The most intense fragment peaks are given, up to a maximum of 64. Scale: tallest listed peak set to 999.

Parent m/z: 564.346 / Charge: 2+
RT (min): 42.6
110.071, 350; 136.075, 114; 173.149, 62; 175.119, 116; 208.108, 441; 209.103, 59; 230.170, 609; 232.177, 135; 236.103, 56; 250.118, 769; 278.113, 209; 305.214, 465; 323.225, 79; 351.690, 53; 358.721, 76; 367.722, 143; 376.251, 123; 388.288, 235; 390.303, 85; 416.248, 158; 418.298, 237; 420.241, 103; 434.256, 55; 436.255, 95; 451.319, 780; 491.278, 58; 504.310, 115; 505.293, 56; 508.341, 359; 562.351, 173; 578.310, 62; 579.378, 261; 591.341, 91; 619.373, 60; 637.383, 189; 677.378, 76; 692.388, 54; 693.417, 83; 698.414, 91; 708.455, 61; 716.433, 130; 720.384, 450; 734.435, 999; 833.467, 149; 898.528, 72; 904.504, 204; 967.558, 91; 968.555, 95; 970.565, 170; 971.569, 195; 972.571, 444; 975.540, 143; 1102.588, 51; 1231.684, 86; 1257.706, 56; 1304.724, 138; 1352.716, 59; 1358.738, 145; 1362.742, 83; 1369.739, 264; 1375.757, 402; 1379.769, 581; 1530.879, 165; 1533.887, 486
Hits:
1. (tmtpro)-DAVIIHR (more likely than not)
Measured neutral mass: 1126.677 Da
Peak assignments: 305.214 is intact tag | 110.071 is imm. H | 562.351 is a(3) | 175.119 is y(1) | 420.241 is b(1) | 708.455 is y(6) | 491.278 is b(2)
Probable co-eluting peptide: (tmtpro)-AQSELAAHQK(tmtpro)/3 at m/z 564.33, with 451.319 is y(1) | 504.310 is b(2) | 579.378 is y(2) | 591.341 is b(3) | 716.433 is y(3) | 720.384 is b(4) | 833.467 is b(5) | 904.504 is b(6) | 975.540 is b(7)

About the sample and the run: The sample was taken from Mus musculus. Sample details: material: chondrocytes; extract: total protein (unenriched); fraction: 02. Proteolytic enzyme: trypsin. Mass spectrometer: Orbitrap Fusion Lumos.